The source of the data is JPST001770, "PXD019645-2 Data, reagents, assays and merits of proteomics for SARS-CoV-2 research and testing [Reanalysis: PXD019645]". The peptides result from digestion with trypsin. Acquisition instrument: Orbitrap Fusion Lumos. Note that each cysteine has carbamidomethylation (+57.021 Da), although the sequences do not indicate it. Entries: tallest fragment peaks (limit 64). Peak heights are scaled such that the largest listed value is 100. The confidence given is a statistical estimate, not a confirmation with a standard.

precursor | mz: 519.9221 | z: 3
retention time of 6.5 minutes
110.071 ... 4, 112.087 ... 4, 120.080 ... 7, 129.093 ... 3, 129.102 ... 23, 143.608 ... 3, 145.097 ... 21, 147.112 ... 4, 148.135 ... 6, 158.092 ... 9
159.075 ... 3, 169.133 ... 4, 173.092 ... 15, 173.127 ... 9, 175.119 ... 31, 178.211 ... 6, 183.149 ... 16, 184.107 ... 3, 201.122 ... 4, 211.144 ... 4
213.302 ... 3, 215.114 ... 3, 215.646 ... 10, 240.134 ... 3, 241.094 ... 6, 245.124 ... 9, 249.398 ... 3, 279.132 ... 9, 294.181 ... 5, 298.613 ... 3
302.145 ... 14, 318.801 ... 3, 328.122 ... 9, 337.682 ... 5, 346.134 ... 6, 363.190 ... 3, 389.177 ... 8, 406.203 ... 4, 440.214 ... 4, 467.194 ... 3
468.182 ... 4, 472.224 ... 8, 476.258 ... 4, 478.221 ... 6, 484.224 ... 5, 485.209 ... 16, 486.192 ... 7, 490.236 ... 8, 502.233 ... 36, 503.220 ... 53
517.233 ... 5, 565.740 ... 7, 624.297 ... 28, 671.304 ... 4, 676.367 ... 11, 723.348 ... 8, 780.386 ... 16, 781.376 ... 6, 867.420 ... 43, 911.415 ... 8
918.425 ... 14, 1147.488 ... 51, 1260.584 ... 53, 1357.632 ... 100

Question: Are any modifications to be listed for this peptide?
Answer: Negative.

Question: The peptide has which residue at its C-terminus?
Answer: R = arginine.

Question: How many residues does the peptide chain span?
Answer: The peptide is 13 residues long.

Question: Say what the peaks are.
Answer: y1 +R (175.119); y3++ +VR (215.646); y5++ +ED (337.682); y7 +ED (918.425); y8++ +D (517.233); y9 +N (1147.488); y10 +L (1260.584); y11 +P (1357.632); b2 +LS (201.122); y1-NH3 (158.092); y9-NH3++ (565.740); a2 (173.127); int(PLND) (440.214); imm R-NH3 (112.087)

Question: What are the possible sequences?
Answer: LSPLNDEDEDVRR (99%)